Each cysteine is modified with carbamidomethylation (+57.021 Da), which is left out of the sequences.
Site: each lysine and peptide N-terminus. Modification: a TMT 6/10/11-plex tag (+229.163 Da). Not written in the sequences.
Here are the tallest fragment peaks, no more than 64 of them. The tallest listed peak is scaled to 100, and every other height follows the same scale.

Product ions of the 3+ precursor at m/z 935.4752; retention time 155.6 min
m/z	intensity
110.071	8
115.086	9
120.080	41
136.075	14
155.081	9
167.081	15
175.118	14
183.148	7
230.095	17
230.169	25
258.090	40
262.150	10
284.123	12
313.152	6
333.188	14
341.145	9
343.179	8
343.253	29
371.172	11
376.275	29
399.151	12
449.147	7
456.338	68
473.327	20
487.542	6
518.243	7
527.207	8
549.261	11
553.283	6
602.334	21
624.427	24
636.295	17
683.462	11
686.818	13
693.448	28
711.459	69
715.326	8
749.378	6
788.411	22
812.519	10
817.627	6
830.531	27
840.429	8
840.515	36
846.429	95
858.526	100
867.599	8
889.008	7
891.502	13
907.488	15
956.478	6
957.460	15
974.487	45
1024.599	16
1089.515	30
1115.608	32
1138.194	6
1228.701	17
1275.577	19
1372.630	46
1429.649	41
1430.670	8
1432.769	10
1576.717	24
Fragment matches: 175.118 y_1 +R, 262.150 y_2 +S, 333.188 y_3 +A, 549.261 y_5 +SE, 636.295 y_6 +S, 749.378 y_7 +L, 846.429 y_8 +P, 974.487 y_9 +Q, 1089.515 y_10 +D, 1275.577 y_12 +GE, 1372.630 y_13 +P, 686.818 y_13++, 1429.649 y_14 +G, 715.326 y_14++, 1576.717 y_15 +F, 343.253 b_1 +L, 456.338 b_2 +L, 624.427 b_4 +PA, 711.459 b_5 +S, 858.526 b_6 +F, 1115.608 b_8 +PC, 1228.701 b_9 +I, 1432.769 b_11 +FG, 956.478 y_9-H2O, 957.460 y_9-NH3, 693.448 b_5-H2O, 840.515 b_6-H2O, 683.462 a_5, 830.531 a_6, 155.081 internal GP, 230.095 internal PC-CO, 258.090 internal PC, 284.123 internal PGE, 341.145 internal DQP, 371.172 internal PCI, 399.151 internal PGED, 518.243 internal FPCI, 527.207 internal PGEDQ, 120.080 F immonium, 230.169 whole tag
Suggested sequence: LLPASFPCIFGPGEDQPLSSEASR
Est. probability: 99%
Calculated mass: 2803.4054 Da
Matched intensity: 79%
Cleavages seen: 19 of 23
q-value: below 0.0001
Precursor neutral mass: 2803.404 Da

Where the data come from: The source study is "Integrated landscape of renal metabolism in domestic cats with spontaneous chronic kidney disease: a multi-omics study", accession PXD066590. The sample comes from Felis catus. Experimental condition: material: kidney cortex. The digest was prepared with trypsin. MS used: Orbitrap Fusion Lumos.